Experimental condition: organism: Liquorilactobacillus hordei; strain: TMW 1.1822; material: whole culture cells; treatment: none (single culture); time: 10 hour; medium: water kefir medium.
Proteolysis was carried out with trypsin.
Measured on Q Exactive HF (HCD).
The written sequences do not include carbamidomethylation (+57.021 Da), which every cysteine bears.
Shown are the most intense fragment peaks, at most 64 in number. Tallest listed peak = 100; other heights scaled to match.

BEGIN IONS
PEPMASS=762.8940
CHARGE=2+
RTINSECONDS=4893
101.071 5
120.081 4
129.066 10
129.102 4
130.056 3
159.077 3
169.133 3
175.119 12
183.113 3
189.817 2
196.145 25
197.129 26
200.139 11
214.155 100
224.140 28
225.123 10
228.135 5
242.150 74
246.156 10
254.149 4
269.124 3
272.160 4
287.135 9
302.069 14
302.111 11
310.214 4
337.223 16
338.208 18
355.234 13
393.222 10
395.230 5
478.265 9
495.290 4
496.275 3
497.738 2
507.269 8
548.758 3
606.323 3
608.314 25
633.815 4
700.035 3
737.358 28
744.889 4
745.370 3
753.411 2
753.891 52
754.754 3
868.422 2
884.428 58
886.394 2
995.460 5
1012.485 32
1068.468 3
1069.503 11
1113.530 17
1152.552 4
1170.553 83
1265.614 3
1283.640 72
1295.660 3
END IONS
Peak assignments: 101.071 a1; 120.081 Imm-F; 159.077 int(GT); 175.119 y1; 214.155 a2; 224.140 b2-H2O; 225.123 b2-NH3; 242.150 b2; 246.156 y2; 254.149 int(IGT-H2O); 269.124 int(GTQ-H2O); 272.160 int(IGT); 287.135 int(GTQ); 337.223 b3-H2O; 338.208 b3-NH3; 355.234 b3; 393.222 y3; 395.230 b4-NH3; 495.290 b5-H2O; 496.275 b5-NH3; 497.738 y8-H2O++; 507.269 y4; 548.758 y9-NH3++; 608.314 y5; 633.815 y11-NH3++; 737.358 y6; 753.891 parent-H2O++; 884.428 y7; 995.460 y8-NH3; 1012.485 y8; 1113.530 y9; 1152.552 y10-H2O; 1170.553 y10; 1283.640 y11
Peptide candidates:
#1 QIIGTQFETNFAR (80%)
#2 QLIGTQFETNFAR (20%)
Mass alone cannot separate the I and L versions.